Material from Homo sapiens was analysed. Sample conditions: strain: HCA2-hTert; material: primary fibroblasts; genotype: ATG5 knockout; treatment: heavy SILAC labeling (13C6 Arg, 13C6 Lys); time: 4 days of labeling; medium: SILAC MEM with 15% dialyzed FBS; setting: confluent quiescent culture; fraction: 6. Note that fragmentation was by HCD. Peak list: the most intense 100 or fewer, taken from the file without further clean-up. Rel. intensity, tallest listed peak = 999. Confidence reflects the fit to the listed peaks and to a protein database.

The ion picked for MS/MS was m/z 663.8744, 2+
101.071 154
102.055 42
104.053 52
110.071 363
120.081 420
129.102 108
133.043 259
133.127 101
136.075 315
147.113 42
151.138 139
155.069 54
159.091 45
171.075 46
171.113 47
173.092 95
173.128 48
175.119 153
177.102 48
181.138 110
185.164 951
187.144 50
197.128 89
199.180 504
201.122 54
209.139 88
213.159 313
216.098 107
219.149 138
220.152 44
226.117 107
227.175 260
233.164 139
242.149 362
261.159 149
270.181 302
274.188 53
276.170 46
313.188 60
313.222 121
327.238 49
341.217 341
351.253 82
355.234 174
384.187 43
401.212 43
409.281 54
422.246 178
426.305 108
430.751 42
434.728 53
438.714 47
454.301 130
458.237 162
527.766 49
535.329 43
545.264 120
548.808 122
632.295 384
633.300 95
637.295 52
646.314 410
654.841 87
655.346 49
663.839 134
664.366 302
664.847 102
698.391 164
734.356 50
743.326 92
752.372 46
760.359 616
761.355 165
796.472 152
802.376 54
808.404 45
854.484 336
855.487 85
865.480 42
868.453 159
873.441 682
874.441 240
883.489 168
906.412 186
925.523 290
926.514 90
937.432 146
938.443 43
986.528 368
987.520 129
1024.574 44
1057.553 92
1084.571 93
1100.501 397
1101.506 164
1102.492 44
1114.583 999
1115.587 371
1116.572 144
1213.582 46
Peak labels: 175.119 y1+ +R | 401.212 y3+ +PE | 458.237 y4+ +G | 545.264 y5+ +S | 632.295 y6+ +S | 760.359 y7+ +Q | 873.441 y8+ +L | 986.528 y9+ +L | 1057.553 y10+ +A | 1114.583 y11+ +G | 213.159 b2+ +VI | 270.181 b3+ +G | 341.217 b4+ +A | 454.301 b5+ +L | 926.514 b10+ | 384.187 y3-NH3+ | 743.326 y7-NH3+ | 185.164 a2+ | 313.222 a4+ | 426.305 a5+ | 242.149 int IGA | 355.234 int LLQ | 101.071 immonium Q | 102.055 immonium E | 633.300 y6+ isotope | 761.355 y7+ isotope | 874.441 y8+ isotope | 1115.587 y11+ isotope
Possible identities:
1) VIGALLQSSGPER - 99%
Mods: none
Molecular formula: C57H99N17O19
Precursor error: +3.0 ppm
Bond coverage: 10 of 12
Species: Homo sapiens